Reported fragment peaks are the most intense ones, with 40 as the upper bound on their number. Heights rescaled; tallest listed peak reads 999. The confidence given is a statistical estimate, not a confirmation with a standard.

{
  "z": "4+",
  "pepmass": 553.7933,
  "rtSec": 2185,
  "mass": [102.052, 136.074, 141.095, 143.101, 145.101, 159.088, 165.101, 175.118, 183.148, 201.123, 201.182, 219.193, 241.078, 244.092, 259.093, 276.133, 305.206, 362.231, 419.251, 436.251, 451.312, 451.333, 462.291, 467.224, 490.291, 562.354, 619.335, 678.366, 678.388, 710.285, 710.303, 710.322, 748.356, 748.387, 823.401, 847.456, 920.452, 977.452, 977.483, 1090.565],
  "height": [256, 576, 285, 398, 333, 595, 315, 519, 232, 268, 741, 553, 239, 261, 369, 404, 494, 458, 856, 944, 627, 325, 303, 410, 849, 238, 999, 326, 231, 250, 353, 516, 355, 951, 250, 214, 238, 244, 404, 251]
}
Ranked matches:
1) (+304.21)-GGAEEVFQLGPLNEYER, 0.99
Intensity explained: 50%
Bond coverage: 13 of 16
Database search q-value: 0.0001
Marked peaks: 619.335 = b4; 748.387 = b5; 419.251 = b2; 490.291 = b3; 136.074 = imm(Y); 175.118 = y1; 362.231 = b1; 467.224 = y3; 276.133 = int. FQ; 977.483 = y8; 259.093 = int. EE; 710.303 = y5; 462.291 = a3; 244.092 = int. NE; 1090.565 = y9; 823.401 = y6; 920.452 = y7; 847.456 = b6

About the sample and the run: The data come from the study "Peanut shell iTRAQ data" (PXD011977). Organism(s): Arachis hypogaea. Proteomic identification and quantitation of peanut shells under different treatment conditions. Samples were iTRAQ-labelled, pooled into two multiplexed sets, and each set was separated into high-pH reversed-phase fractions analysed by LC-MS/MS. Experimental condition: run type: fraction series; material: shell; extract: high-pH reversed-phase peptide fraction; itraq channels: mixed treatment conditions. The digest was prepared with trypsin. The spectra were recorded on TripleTOF 5600.